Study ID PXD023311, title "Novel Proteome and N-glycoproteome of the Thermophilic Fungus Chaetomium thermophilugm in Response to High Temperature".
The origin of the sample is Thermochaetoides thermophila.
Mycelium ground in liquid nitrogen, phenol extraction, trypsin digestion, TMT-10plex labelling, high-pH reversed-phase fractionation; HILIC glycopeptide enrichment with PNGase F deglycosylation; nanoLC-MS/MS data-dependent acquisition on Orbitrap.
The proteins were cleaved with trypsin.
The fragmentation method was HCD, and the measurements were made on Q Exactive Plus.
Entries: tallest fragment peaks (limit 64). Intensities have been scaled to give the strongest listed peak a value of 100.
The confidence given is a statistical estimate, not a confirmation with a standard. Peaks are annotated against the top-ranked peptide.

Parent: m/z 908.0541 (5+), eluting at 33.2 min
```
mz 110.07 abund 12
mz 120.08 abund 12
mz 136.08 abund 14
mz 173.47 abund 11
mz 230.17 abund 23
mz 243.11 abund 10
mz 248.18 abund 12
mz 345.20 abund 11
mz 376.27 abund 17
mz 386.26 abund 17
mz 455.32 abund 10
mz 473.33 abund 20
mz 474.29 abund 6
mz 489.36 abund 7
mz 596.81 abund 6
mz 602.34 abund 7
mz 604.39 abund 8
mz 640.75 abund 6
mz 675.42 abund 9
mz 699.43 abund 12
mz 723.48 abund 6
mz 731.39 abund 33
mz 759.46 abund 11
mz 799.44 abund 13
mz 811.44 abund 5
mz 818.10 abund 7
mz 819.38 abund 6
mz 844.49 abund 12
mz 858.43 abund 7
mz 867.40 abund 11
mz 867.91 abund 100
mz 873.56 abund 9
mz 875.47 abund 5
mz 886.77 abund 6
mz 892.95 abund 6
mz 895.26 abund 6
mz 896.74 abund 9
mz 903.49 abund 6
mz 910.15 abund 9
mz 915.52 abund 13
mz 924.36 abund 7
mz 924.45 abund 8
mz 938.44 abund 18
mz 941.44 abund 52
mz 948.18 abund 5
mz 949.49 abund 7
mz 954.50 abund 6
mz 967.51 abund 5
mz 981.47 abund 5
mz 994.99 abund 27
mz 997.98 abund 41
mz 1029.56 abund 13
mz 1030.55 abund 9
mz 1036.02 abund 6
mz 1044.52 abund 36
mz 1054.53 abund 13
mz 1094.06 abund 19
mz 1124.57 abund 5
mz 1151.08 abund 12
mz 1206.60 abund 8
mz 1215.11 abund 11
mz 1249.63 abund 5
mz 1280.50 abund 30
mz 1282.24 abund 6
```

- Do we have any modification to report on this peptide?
  Yes, the peptide carries a TMT 6/10/11-plex tag on the N-terminus, carbamidomethylation on C14, a TMT 6/10/11-plex tag on K24, carbamidomethylation on C29 and carbamidomethylation on C32.

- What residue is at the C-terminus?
  The residue is arginine (R).

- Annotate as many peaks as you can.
  110.07: H immonium, 120.08: F immonium, 136.08: Y immonium, 230.17: whole tag, 243.11: internal NQ, 455.32: internal PK[TMT6plex], 474.29: b2+, 640.75: y11++, 731.39: b4+, 819.38: y12++, 844.49: b5+, 858.43: b13++, 867.91: y13++, 915.52: b6+, 924.36: y7+, 938.44: b14++, 941.44: y14++, 994.99: b15++, 997.98: y15++, 1029.56: b7+, 1036.02: b16-NH3++, 1044.52: b16++, 1054.53: y16++, 1094.06: b17++, 1151.08: b18++, 1206.60: b19-NH3++, 1215.11: b19++, 1249.63: b9+, 1280.50: y11+

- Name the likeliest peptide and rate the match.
  1) [TMT6plex]-MIQELANYGIDTHC[Carbamidomethyl]IVVNQLLFPK[TMT6plex]PGSDC[Carbamidomethyl]EQC[Carbamidomethyl]TAR [0.99]

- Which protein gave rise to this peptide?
  Arsenite translocating ATPase-like protein (CTHT_0061710, G0SFE0, Chaetomium thermophilum), residues 253 to 287.

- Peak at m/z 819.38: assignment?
  Peak at m/z 819.38, assigned y12++: the last 12 residues (KPGSDCEQCTAR), charge 2+.